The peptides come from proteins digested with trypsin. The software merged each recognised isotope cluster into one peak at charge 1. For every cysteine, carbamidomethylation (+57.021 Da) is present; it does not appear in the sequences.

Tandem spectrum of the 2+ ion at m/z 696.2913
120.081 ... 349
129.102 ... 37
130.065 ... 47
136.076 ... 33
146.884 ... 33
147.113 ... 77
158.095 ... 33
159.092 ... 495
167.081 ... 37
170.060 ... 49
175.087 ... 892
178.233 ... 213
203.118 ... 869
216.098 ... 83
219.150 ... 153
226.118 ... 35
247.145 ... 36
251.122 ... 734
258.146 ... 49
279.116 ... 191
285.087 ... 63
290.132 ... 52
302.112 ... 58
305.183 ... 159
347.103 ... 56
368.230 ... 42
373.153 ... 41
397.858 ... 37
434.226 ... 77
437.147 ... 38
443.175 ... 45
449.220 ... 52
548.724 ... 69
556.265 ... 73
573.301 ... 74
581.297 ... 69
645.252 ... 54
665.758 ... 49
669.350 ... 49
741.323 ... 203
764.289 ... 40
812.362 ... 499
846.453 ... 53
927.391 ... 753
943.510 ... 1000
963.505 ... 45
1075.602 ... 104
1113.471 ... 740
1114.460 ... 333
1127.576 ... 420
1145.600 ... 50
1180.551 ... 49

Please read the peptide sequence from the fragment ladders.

The precursor's neutral mass is 1390.568 Da, given m/z 696.2913 and charge 2+.

The y series is read from the C-terminus and starts from water plus a proton (19.018):
y1 147.113: +128.095 = K
y3 305.183: +158.070 = possibly A + S, or G + T (order not shown)
y4 434.226: +129.043 = E
y5 581.297: +147.071 = F
y6 741.323: +160.026 = C(+57.02)
y7 812.362: +71.039 = A
y8 927.391: +115.029 = D
y9 1113.471: +186.080 = W
From the end of the y ladder to the whole peptide (MH+): 278.10 = possibly D + Y, or F + M (order not shown)

Partial sequence: [278.10 Da]WDACFE[158.070 Da]K.

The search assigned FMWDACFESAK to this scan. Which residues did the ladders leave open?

Gap 278.10 -> FM (278.109)
Gap 158.070 -> SA (158.069)
Calculated mass 1390.569 Da; observed 1390.568 Da.

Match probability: 0.99
Assigned peaks: imm(F) at 120.081, y1-H2O+ at 129.102, y1+ at 147.113, imm(W) at 159.092, a2+ at 251.122, b2+ at 279.116, internal WD at 302.112, y3+ at 305.183, internal DAC at 347.103, internal WDA at 373.153, y4+ at 434.226, internal CFE at 437.147, y9-NH3++ at 548.724, y5+ at 581.297, y6+ at 741.323, y7+ at 812.362, y8+ at 927.391, y9+ at 1113.471